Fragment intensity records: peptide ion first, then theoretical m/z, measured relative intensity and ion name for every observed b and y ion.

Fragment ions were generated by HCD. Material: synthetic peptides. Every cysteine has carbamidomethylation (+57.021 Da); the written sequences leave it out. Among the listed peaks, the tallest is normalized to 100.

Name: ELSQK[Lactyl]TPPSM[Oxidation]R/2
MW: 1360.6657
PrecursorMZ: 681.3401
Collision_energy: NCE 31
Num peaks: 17
175.119 8 y1+
243.134 7 b2+
302.150 2 y5++
322.154 2 y2+
330.166 2 b3+
380.198 1 b6++
409.186 2 y3+
452.731 3 y7++
506.239 12 y4+
516.761 4 y8++
603.292 100 y5+
658.341 7 b5+
704.340 36 y6+
759.388 2 b6+
904.456 18 y7+
1032.514 2 y8+
1119.546 7 y9+

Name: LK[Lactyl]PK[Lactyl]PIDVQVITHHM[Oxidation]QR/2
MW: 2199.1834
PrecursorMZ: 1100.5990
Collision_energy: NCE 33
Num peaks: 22
175.119 21 y1+
303.178 8 y2+
314.207 94 b2+
411.260 17 b3+
450.213 18 y3+
587.272 31 y4+
611.376 14 b4+
632.833 9 y10++
690.346 6 y11++
724.331 24 y5+
795.414 90 y13++
825.378 31 y6+
895.473 17 y14++
938.463 30 y7+
943.999 76 y15++
1037.531 21 y8+
1044.057 7 y16++
1165.589 35 y9+
1264.658 33 y10+
1379.685 18 y11+
1589.822 100 y13+
1886.990 20 y15+

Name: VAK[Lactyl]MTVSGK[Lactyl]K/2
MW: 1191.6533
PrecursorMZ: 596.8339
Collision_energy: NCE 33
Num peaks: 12
147.113 100 y1+
171.113 18 b2+
347.229 7 y2+
371.229 36 b3+
404.250 8 y3+
491.282 14 y4+
502.269 11 b4+
511.781 6 y8++
691.398 29 y6+
822.439 24 y7+
1022.555 10 y8+
1093.592 10 y9+

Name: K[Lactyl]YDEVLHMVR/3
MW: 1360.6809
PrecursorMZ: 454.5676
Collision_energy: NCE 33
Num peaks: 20
175.119 28 y1+
203.118 4 y3++
271.647 44 y4++
274.187 14 y2+
328.189 17 y5++
364.187 8 b2+
377.723 10 y6++
405.228 54 y3+
442.245 8 y7++
479.214 17 b3+
499.758 24 y8++
542.287 100 y4+
581.290 14 y9++
594.292 3 b9++
608.256 12 b4+
655.371 70 y5+
707.325 2 b5+
754.439 27 y6+
883.482 17 y7+
998.509 18 y8+

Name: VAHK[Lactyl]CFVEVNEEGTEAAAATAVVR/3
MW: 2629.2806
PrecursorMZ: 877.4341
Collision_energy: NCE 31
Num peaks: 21
171.113 22 b2+
175.119 100 y1+
273.174 4 y5++
274.187 2 y2+
373.256 5 y3+
444.293 7 y4+
508.288 4 b4+
545.341 36 y5+
571.787 18 b9++
628.808 1 b10++
687.415 48 y7+
757.851 1 b12++
758.452 66 y8+
829.489 62 y9+
908.458 31 y18++
958.532 20 y10+
1007.962 2 b18++
1059.579 17 y11+
1094.005 3 b20++
1116.601 7 y12+
1571.716 6 b13+

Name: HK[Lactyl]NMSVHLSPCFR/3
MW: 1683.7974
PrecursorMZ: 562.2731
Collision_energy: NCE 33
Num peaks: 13
175.119 55 y1+
322.187 10 y2+
335.652 9 b5++
338.182 54 b2+
452.225 12 b3+
453.716 87 b7++
510.258 9 b8++
553.774 18 b9++
583.266 21 b4+
670.298 27 b5+
769.366 100 b6+
906.425 12 b7+
1102.546 5 y9+

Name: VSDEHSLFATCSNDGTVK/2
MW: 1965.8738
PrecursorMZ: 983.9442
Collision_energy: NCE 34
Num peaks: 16
147.113 36 y1+
246.181 38 y2+
347.229 18 y3+
404.250 81 y4+
519.277 27 y5+
568.236 77 b5+
655.268 68 b6+
720.352 39 y7+
768.352 61 b7+
915.421 32 b8+
981.431 63 y9+
986.458 23 b9+
1052.468 98 y10+
1199.536 88 y11+
1312.620 36 y12+
1399.652 100 y13+

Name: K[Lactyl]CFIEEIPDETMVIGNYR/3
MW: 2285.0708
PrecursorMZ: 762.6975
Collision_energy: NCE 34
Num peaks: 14
175.119 41 y1+
338.182 9 y2+
452.225 13 y3+
509.247 87 y4+
622.331 100 y5+
647.808 5 y11++
667.303 5 b10++
721.399 82 y6+
852.440 53 y7+
953.487 35 y8+
1082.530 28 y9+
1197.557 29 y10+
1294.610 49 y11+
1333.598 6 b10+

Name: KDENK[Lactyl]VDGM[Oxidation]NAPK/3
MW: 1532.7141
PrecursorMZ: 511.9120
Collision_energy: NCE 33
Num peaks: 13
147.113 14 y1+
244.129 6 b2+
244.166 59 y2+
315.203 10 y3+
344.169 50 b5++
373.172 9 b3+
429.246 15 y4+
487.215 10 b4+
576.281 6 y5+
633.302 28 y6+
687.331 61 b5+
748.329 100 y7+
847.398 10 y8+

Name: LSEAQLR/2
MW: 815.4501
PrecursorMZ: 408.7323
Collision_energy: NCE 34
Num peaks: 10
175.119 23 y1+
201.123 8 b2+
288.203 8 y2+
330.166 1 b3+
401.203 1 b4+
416.262 8 y3+
487.299 43 y4+
529.262 1 b5+
616.341 52 y5+
703.373 100 y6+

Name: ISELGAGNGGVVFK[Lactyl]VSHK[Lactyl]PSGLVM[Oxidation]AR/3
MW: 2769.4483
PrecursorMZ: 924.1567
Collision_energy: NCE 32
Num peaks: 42
175.119 29 y1+
201.123 54 b2+
246.156 6 y2+
330.166 100 b3+
393.191 8 y3+
443.250 22 b4+
500.271 3 b5+
592.316 4 y10++
628.330 7 b7+
635.832 6 y11++
662.365 2 y6+
685.366 11 y12++
701.372 2 b14++
749.397 3 y7+
799.394 5 b9+
846.450 67 y8+
856.416 1 b10+
858.959 19 y14++
908.493 20 y15++
955.484 1 b11+
958.027 1 y16++
986.538 15 y17++
1015.049 31 y18++
1046.566 15 y9+
1072.070 10 y19++
1083.563 4 b21++
1100.581 46 y20++
1136.099 10 y21++
1140.105 1 b22++
1164.610 93 y22++
1183.625 8 y10+
1189.639 10 b23++
1201.621 3 b13+
1221.152 3 y23++
1270.657 27 y11+
1285.673 1 y24++
1329.189 1 y25++
1369.726 14 y12+
1569.842 3 y13+
1716.910 5 y14+
1724.897 3 b17+
1815.979 3 y15+